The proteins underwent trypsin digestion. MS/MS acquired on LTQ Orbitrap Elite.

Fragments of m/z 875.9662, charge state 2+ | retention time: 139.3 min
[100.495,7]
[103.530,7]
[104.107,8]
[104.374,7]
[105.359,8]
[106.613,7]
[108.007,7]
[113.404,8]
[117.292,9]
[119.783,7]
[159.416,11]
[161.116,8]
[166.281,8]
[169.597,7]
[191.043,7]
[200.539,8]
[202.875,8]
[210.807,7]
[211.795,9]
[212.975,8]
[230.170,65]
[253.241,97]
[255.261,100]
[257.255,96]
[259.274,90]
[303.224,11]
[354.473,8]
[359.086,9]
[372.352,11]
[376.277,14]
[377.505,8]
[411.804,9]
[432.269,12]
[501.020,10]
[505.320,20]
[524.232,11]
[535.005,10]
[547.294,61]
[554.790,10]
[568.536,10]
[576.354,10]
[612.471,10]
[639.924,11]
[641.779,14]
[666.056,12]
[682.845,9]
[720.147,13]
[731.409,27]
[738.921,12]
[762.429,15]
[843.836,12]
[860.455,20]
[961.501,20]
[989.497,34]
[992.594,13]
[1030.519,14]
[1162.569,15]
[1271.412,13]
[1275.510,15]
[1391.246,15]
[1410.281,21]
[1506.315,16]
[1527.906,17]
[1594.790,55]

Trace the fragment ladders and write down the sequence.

A precursor at m/z 875.9662 with charge 2+ means a neutral mass of 1749.918 Da.

y ions: C-terminus first, starting mass water plus a proton (19.018):
y1 376.277: +357.259 = K(+229.16)
y2 505.320: +129.043 = E
y3 576.354: +71.034 = A
y4 762.429: +186.075 = W
Remainder from the last y ion to MH+: 988.50 = residues not identified by this step

b series, read from the N-terminus, starting from a proton (1.007):
b2 432.269: +431.262 = a gap consistent with T + T, after taking off the terminal +229.16
b3 547.294: +115.025 = D
b5 731.409: +184.115 = a gap (could be A + L/I, in either order)
b6 860.455: +129.046 = E
b7 989.497: +129.042 = E

Together the steps give (431.262 Da)D(184.115 Da)EEWAEK(tmt), with each open stretch written as its mass.

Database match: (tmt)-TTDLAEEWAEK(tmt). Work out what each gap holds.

431.262: (tmt)-TT, 431.258 by calculation
184.115: LA, 184.121 by calculation
Whole peptide: calculated 1749.919 Da, measured 1749.918.

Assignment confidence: near certain
Labelled peaks: 230.170: whole tag; 303.224: a1; 376.277: y1; 432.269: b2; 505.320: y2; 547.294: b3; 576.354: y3; 731.409: b5; 762.429: y4; 860.455: b6; 961.501: a7; 989.497: b7